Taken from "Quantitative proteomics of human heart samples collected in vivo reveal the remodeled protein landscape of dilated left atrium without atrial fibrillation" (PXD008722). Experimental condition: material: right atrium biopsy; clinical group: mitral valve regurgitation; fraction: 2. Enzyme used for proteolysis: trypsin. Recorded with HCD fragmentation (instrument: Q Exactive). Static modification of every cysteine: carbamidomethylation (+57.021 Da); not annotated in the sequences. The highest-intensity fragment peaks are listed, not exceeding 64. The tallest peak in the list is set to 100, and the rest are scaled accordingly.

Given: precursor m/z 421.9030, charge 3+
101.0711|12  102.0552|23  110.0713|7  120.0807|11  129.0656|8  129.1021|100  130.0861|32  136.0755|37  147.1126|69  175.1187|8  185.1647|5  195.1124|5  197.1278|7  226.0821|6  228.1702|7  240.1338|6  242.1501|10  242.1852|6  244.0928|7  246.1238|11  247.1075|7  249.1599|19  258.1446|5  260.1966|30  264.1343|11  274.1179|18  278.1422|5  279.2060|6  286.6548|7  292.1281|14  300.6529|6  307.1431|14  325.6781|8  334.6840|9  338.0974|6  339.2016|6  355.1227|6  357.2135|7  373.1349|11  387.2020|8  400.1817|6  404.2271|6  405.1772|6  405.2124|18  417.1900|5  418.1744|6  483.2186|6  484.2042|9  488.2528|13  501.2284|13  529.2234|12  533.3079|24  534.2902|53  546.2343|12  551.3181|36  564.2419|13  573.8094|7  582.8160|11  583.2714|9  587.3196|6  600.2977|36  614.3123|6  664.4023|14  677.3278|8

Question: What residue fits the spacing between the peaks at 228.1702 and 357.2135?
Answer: They sit 129.0433 apart, and that matches glutamate (E) (residue mass 129.0426).

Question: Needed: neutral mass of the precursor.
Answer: Multiplying (m/z − 1.00728) by 3 gives a neutral mass of 1262.687 Da.

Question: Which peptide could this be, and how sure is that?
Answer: VKENELQYLK [0.99]

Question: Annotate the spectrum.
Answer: {"147.1126": "y1 +K", "260.1966": "y2 +L", "551.3181": "y4 +QY", "664.4023": "y5 +L", "582.8160": "y9 2+", "228.1702": "b2 +VK", "357.2135": "b3 +E", "600.2977": "b5 +NE", "300.6529": "b5 2+", "129.1021": "y1-H2O", "130.0861": "y1-NH3", "242.1852": "y2-H2O", "533.3079": "y4-H2O", "534.2902": "y4-NH3", "573.8094": "y9-H2O 2+", "339.2016": "b3-H2O", "583.2714": "b5-NH3", "355.1227": "int(ENE-H2O)", "373.1349": "int(ENE)", "405.2124": "int(LQY)", "501.2284": "int(KENE)", "101.0711": "Imm-Q", "102.0552": "Imm-E", "136.0755": "Imm-Y"}
Probably co-isolated: DKMLVIEQCK [z=3] - y2 307.1431, b4 488.2528, y4 564.2419, b5 587.3196, y5 677.3278